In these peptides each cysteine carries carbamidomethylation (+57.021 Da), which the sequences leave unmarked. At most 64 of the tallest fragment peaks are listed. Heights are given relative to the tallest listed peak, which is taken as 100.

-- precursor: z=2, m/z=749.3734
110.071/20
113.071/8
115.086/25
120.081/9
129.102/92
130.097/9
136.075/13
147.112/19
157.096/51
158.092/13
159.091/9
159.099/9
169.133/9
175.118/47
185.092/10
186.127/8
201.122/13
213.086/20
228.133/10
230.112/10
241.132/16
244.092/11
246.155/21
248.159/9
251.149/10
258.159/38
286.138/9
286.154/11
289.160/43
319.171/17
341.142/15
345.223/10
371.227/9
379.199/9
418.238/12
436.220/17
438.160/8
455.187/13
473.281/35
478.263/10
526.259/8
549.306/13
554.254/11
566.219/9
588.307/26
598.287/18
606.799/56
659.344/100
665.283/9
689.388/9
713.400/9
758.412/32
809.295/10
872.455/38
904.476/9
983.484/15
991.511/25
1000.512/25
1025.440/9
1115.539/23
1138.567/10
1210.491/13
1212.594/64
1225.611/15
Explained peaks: [(175.118, "y1 +R"), (246.155, "y2 +A"), (345.223, "y3 +V"), (473.281, "y4 +Q"), (588.307, "y5 +D"), (659.344, "y6 +A"), (758.412, "y7 +V"), (872.455, "y8 +N"), (1000.512, "y9 +Q"), (1115.539, "y10 +D"), (1212.594, "y11 +P"), (606.799, "y11 2+"), (157.096, "b2 +GV"), (286.138, "b3 +E"), (1025.440, "b10"), (158.092, "y1-NH3"), (983.484, "y9-NH3"), (598.287, "y11-NH3 2+"), (129.102, "a2"), (185.092, "internal-PD-CO"), (213.086, "internal-PD"), (228.133, "internal-QV"), (244.092, "internal-DQ"), (341.142, "internal-PDQ"), (455.187, "internal-PDQN"), (554.254, "internal-PDQNV")]
Candidates: {"GVEPDQNVADQVAR": 0.90}
Mods: none | Monoisotopic mass: 1496.7219 Da | Mass error: +6.9 ppm | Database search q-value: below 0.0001 | Source protein: Torsin (tor1, A0A671WAQ0) | Position in protein: 296-309 | Neutral mass: 1496.732 Da | Residues the ladder does not order: G1-V2

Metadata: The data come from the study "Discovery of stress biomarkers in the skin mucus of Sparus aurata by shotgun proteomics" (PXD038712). The sample was obtained from Sparus aurata. Experimental condition: material: skin mucus; treatment: hypoxia. Protease: trypsin. Acquired on Q Exactive.